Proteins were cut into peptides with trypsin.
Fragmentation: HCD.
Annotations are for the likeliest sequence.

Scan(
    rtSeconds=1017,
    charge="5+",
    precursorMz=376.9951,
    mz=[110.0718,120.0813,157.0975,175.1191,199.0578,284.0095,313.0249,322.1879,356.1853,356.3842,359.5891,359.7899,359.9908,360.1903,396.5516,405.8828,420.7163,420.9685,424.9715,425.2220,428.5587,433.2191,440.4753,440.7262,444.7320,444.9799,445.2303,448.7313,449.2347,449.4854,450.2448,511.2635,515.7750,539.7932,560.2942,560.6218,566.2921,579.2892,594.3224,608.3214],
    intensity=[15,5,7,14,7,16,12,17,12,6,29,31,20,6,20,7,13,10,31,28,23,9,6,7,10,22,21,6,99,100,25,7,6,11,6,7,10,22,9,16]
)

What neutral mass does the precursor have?
1879.939 Da, from (m/z − 1.00728) × 5.

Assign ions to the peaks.
imm H = 110.0718, imm F = 120.0813, a2 = 157.0975, y1 = 175.1191, y2 = 322.1879, y14^5 = 359.5891, y14^5 M+1 = 359.7899, y14^5 M+2 = 359.9908, y14^5 M+3 = 360.1903, y10+++ = 428.5587, y3-NH3 = 433.2191, y3 = 450.2448, internal PQRE = 511.2635, b9++ = 539.7932, y13+++ = 566.2921, y4 = 579.2892

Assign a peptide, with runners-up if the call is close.
SPQREPQRVSHEQFR
Posterior probability: 99%